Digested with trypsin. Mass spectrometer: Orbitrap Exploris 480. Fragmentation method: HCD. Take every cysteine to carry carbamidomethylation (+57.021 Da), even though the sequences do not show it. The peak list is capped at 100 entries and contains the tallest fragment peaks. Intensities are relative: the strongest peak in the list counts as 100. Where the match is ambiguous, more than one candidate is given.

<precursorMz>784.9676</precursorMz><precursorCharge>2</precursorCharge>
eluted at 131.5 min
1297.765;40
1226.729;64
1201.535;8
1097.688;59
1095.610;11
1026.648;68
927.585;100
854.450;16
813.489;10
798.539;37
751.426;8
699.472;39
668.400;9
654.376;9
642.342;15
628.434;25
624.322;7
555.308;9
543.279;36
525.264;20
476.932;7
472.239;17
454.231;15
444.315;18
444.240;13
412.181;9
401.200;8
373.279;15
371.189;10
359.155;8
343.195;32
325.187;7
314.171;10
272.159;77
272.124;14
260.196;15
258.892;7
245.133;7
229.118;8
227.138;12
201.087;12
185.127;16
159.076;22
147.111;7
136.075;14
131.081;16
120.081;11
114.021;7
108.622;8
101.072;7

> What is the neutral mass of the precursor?
Using (m/z − 1.00728) × 2, the mass is 1567.921 Da.

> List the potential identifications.
SALAEAVEVAALAILK (almost certain, 99%)

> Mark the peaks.
a2 = 131.081; y1 = 147.111; b2 = 159.076; internal AL = 185.127; internal AE = 201.087; internal VE = 229.118; y2 = 260.196; internal AEA = 272.124; b3 = 272.159; internal LAE = 314.171; b4-H2O = 325.187; b4 = 343.195; internal AEAV = 371.189; y3 = 373.279; a5 = 444.240; y4 = 444.315; b5-H2O = 454.231; b5 = 472.239; b6-H2O = 525.264; b6 = 543.279; y6 = 628.434; b7 = 642.342; y7 = 699.472; y8 = 798.539; y9 = 927.585; y10 = 1026.648; y11 = 1097.688; y12 = 1226.729; y13 = 1297.765

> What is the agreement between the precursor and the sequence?
With a calculated m/z of 784.9665, the error comes to +1.4 ppm.

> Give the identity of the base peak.
Assignment for m/z 927.585: y9, i.e. the last 9 residues (EVAALAILK), charge 1+.

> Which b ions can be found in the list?
b2, b3, b4, b5, b6 and b7.

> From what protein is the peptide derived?
Citrate synthase (citZ, Q1MGC6, Rhizobium johnstonii), residues 277 to 292; number of other genes with the same peptide: 4.